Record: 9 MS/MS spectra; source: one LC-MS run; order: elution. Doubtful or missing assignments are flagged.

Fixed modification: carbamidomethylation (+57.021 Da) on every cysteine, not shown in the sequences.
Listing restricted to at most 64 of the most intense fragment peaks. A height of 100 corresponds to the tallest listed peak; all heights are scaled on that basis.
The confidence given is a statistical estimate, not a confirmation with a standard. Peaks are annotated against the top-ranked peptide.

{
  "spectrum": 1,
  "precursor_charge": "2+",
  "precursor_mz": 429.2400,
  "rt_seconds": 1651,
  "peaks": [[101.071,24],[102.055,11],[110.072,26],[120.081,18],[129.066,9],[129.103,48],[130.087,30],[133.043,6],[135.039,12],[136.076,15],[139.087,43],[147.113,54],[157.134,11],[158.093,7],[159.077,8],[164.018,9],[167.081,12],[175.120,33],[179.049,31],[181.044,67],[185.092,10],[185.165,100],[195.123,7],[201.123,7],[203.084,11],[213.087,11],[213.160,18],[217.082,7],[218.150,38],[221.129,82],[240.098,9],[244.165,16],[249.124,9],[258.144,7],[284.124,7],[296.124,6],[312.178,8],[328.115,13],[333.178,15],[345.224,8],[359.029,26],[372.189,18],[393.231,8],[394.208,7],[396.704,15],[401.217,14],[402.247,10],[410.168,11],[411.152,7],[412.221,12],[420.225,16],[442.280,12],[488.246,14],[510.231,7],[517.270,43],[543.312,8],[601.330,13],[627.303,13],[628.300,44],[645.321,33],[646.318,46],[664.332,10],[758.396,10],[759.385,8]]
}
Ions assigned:
101.071	imm. Q
129.103	y1-H2O
130.087	y1-NH3
147.113	y1
185.165	a2
201.123	y2-NH3
213.160	b2
218.150	y2
284.124	PDA internal
333.178	y3
412.221	y4-H2O
628.300	y6-NH3
645.321	y6
First choice: VIQSPDAK (prob. 95%)
Mods: none
Theoretical neutral mass: 856.4654 Da
Bonds covered: 4 of 7
Species: Gallus gallus
Precursor neutral mass: 856.465 Da
Order taken from the database: V1-I2, Q3-P5

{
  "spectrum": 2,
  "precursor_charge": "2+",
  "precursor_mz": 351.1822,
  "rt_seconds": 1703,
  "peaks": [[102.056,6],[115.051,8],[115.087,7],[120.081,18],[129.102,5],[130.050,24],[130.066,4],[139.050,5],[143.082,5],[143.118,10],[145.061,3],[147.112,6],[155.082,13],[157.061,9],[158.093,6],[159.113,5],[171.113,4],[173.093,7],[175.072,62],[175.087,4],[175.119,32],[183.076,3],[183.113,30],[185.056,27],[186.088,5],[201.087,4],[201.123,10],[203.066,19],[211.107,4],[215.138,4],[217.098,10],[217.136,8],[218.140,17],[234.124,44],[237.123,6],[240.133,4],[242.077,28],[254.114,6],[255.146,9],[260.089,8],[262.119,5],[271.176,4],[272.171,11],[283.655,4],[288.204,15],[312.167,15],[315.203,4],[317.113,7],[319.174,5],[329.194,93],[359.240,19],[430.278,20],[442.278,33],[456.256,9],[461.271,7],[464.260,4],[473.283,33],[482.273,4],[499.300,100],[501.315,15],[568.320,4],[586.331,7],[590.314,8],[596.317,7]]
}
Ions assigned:
143.118	GL-CO internal
145.061	SG internal
155.082	GP internal
158.093	y1-NH3
171.113	GL internal
175.072	a2
175.119	y1
185.056	b2-H2O
203.066	b2
242.077	b3-H2O
255.146	y2-NH3
260.089	b3
272.171	y2
312.167	y3-NH3
329.194	y3
442.278	y4
482.273	y5-NH3
499.300	y5
568.320	y6-H2O
586.331	y6
First choice: DSGLGPR (prob. 95%)
Mods: none
Theoretical neutral mass: 700.3504 Da
Bonds covered: 6 of 6
Species: Gallus gallus
Precursor neutral mass: 700.350 Da
Order taken from the database: none

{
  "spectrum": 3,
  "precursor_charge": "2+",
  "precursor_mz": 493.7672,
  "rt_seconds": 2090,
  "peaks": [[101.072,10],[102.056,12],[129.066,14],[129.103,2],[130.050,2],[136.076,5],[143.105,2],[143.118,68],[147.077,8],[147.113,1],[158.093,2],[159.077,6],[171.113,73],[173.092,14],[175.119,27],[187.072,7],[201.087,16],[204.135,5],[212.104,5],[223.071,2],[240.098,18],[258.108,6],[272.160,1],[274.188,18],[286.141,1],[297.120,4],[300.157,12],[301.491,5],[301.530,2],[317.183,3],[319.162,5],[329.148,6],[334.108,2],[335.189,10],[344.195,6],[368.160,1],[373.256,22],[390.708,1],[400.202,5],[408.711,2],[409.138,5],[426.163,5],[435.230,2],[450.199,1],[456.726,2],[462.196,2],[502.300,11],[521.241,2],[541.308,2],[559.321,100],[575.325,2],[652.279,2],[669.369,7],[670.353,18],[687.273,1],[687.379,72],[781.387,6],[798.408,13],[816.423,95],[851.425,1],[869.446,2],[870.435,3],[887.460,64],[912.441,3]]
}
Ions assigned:
101.072	imm. Q
102.056	imm. E
143.118	a2
158.093	y1-NH3
159.077	GE-CO internal
171.113	b2
173.092	AE-CO internal
175.119	y1
187.072	GE internal
201.087	AE internal
240.098	EQ-H2O internal
258.108	EQ internal
272.160	a3
274.188	y2
286.141	GEV internal
300.157	b3
329.148	AEQ internal
335.189	y6-H2O^2+
344.195	y6^2+
373.256	y3
400.202	y7-NH3^2+
408.711	y7^2+
435.230	y8-H2O^2+
502.300	y4
541.308	y5-H2O
559.321	y5
669.369	y6-H2O
670.353	y6-NH3
687.379	y6
798.408	y7-H2O
816.423	y7
869.446	y8-H2O
870.435	y8-NH3
887.460	y8
First choice: VAEQGEVVR (prob. 99%)
Mods: none
Theoretical neutral mass: 985.5193 Da
Bonds covered: 8 of 8
Precursor neutral mass: 985.520 Da
Order taken from the database: none

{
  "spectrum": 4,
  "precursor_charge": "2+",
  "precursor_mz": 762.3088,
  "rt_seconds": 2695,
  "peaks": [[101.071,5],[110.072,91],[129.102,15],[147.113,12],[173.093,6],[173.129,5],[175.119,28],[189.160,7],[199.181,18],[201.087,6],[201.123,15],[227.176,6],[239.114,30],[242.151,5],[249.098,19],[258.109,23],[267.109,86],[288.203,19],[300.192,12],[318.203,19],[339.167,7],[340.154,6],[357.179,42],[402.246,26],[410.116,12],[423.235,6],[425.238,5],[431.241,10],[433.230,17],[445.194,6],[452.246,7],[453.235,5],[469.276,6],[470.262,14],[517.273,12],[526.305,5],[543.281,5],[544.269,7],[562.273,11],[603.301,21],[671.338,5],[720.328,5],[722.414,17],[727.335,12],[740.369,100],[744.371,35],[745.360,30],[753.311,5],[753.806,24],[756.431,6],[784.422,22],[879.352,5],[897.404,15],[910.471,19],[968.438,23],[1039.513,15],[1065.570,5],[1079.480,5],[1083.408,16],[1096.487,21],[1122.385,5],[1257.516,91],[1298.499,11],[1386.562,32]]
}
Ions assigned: none made
First choice: unknown
Precursor neutral mass: 1522.603 Da

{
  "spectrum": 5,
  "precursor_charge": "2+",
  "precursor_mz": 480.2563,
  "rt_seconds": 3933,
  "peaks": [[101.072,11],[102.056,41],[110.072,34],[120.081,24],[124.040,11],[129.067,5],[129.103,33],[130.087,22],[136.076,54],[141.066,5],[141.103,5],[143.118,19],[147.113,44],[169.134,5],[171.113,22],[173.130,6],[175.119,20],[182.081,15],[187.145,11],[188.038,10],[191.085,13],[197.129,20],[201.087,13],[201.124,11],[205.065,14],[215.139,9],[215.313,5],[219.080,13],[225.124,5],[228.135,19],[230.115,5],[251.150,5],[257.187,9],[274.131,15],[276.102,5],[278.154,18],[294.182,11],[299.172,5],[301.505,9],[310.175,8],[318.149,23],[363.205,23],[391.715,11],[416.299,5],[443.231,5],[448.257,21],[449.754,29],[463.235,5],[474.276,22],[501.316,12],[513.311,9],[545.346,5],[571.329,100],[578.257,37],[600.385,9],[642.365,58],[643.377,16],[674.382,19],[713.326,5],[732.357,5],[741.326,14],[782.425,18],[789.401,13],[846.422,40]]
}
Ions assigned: none made
First choice: unidentified
Precursor neutral mass: 958.498 Da

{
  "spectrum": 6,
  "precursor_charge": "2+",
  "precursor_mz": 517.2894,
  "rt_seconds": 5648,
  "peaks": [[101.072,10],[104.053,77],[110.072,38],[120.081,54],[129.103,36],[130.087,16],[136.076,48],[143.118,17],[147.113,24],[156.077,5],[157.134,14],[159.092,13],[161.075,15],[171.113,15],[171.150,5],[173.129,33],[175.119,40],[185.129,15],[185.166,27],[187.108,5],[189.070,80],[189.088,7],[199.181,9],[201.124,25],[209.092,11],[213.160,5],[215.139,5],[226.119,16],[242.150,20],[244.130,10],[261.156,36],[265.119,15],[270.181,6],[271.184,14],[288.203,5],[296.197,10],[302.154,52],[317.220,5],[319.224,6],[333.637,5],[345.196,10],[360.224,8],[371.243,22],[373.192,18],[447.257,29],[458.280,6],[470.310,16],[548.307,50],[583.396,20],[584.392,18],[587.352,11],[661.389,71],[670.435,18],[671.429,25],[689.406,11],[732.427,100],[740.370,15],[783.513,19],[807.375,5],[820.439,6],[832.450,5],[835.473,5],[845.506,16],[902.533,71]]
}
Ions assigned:
104.053	imm. M
129.103	y1-H2O
130.087	y1-NH3
143.118	GL-CO internal
147.113	y1
157.134	LA-CO internal
161.075	a2
171.113	GL internal
185.129	LA internal
187.108	SV internal
189.070	b2
189.088	TS internal
215.139	LT internal
242.150	GLA internal
244.130	y2-NH3
261.156	y2
302.154	b3
345.196	a4
360.224	y3
373.192	b4
447.257	y4
548.307	y5
661.389	y6
732.427	y7
845.506	y8
902.533	y9
First choice: MGLALTSVNK (prob. 65%); alternatively MGLALSSLNK (prob. 35%)
The evidence is split between these peptides.
Precursor neutral mass: 1032.564 Da

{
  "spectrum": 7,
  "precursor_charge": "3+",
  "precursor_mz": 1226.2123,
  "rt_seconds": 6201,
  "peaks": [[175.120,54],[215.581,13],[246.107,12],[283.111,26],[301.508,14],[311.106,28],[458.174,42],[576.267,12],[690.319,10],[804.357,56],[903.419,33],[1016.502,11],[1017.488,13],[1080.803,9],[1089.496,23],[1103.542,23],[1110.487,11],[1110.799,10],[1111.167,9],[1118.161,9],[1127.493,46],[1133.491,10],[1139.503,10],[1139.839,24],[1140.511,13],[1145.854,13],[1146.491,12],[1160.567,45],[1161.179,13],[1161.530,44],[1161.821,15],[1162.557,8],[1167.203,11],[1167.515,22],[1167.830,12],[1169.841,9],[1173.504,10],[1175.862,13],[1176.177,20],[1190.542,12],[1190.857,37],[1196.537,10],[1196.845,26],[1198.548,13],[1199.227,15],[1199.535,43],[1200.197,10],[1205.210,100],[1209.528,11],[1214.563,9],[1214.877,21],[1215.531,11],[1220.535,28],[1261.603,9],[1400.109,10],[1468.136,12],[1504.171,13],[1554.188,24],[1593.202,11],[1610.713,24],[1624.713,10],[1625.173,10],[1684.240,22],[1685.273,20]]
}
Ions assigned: none made
First choice: unknown
Precursor neutral mass: 3675.615 Da

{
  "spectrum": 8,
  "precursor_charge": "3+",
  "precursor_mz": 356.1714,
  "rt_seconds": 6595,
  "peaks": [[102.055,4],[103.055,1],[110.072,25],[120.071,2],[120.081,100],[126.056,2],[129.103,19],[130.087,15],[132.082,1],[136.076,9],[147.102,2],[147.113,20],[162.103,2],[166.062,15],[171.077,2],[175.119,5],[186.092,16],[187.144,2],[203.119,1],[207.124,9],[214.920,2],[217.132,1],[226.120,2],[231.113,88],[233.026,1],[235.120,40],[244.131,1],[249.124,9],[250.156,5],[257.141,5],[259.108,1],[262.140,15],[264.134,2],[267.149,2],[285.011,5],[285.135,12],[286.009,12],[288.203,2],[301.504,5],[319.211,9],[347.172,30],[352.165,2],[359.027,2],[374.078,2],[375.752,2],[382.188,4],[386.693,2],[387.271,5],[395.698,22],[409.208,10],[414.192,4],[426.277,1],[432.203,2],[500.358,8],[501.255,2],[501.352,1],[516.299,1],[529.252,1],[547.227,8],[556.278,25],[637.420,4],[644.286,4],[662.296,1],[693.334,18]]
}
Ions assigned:
102.055	a1
110.072	imm. H
120.081	imm. F
129.103	y1-H2O
130.087	y1-NH3
147.113	y1
207.124	PH-CO internal
235.120	PH internal
244.131	y2-H2O
249.124	a2
257.141	HF-CO internal
259.108	b2-H2O
262.140	y2
264.134	y6^3+
285.135	HF internal
347.172	y5^2+
382.188	FPH internal
386.693	y6-H2O^2+
395.698	y6^2+
409.208	y3
432.203	HFF internal
547.227	HFFD internal
556.278	y4
644.286	PHFFD internal
693.334	y5
First choice: EFPHFFDK (prob. 98%)
Mods: none
Theoretical neutral mass: 1065.4920 Da
Bonds covered: 6 of 7
Species: Gallus gallus
Precursor neutral mass: 1065.492 Da
Order taken from the database: E1-F2

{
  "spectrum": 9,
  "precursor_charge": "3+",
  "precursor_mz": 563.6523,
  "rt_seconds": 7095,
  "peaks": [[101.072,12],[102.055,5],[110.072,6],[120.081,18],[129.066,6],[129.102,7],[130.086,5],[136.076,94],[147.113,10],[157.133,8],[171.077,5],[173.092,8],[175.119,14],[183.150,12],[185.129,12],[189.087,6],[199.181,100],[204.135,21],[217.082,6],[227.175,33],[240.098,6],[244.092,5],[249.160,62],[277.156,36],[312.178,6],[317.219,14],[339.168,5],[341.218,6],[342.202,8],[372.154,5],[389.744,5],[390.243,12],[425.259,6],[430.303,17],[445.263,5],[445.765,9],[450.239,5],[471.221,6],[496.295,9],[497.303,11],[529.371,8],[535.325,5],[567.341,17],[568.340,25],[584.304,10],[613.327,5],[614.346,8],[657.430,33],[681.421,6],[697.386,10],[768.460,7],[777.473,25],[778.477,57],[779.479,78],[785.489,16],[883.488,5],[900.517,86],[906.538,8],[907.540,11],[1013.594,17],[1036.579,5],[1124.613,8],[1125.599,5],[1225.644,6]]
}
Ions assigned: none made
First choice: no confident match
Precursor neutral mass: 1687.935 Da
Part of the spectrum fits: LLDQGAVLLGK, 2+, precursor 563.84. Ions: y1 147.113, y2 204.135, b2 227.175, y3 317.219, b3 342.202, y4 430.303, y5 529.371, y7 657.430, b7 697.386, y8 785.489, y9 900.517, y10 1013.594

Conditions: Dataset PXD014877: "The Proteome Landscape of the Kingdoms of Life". Experimental condition: organism: Gallus gallus; fraction: high-pH fraction 7. The proteins underwent trypsin digestion. Instrument = Q Exactive; fragmentation = HCD.